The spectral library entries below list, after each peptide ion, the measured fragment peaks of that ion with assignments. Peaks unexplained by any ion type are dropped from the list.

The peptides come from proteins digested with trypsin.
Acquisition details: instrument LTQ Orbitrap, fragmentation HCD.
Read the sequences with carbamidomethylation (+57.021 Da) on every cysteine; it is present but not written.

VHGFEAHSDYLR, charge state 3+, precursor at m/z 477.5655
> 120.08 ... 100% imm(F)
> 136.08 ... 64% imm(Y)
> 175.12 ... 45% y1
> 209.14 ... 22% a2
> 237.14 ... 41% b2
> 395.70 ... 23% y6²⁺
> 444.54 ... 52% y11³⁺
> 451.27 ... 20% y3
> 566.29 ... 23% y4
> 597.78 ... 32% y10²⁺
> 653.32 ... 69% y5
> 790.39 ... 22% y6
> 861.43 ... 15% y7
Certainty: 99%